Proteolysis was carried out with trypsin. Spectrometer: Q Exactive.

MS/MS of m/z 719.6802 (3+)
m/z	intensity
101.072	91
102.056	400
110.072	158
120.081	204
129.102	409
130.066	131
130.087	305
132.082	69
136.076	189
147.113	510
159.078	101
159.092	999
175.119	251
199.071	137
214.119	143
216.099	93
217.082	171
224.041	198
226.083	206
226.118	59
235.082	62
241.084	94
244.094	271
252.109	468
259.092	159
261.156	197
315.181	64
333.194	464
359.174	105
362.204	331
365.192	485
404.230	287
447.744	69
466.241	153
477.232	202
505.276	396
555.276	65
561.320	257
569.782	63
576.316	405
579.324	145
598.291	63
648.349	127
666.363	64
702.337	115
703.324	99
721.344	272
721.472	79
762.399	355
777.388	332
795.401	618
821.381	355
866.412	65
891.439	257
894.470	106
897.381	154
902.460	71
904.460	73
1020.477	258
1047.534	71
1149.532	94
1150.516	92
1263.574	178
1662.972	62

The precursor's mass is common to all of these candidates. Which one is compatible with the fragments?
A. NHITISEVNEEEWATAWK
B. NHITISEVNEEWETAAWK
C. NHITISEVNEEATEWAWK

A, i.e. NHITISEVNEEEWATAWK.

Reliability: firm, 99%
Matched peaks: 102.056: E immonium, 110.072: H immonium, 129.102: y1-H2O, 130.087: y1-NH3, 147.113: y1, 159.092: W immonium, 199.071: int. SE-H2O, 214.119: int. VN, 216.099: int. NE-CO, 217.082: int. SE, 226.083: int. NE-H2O, 235.082: b2-NH3, 241.084: int. EE-H2O, 244.094: int. NE, 252.109: b2, 259.092: int. EE, 315.181: y2-H2O, 333.194: y2, 359.174: int. WAT, 365.192: b3, 404.230: y3, 447.744: b8++, 466.241: b4, 505.276: y4, 561.320: b5-H2O, 576.316: y5, 579.324: b5, 648.349: b6-H2O, 666.363: b6, 762.399: y6, 777.388: b7-H2O, 795.401: b7, 891.439: y7, 894.470: b8, 1020.477: y8, 1149.532: y9, 1263.574: y10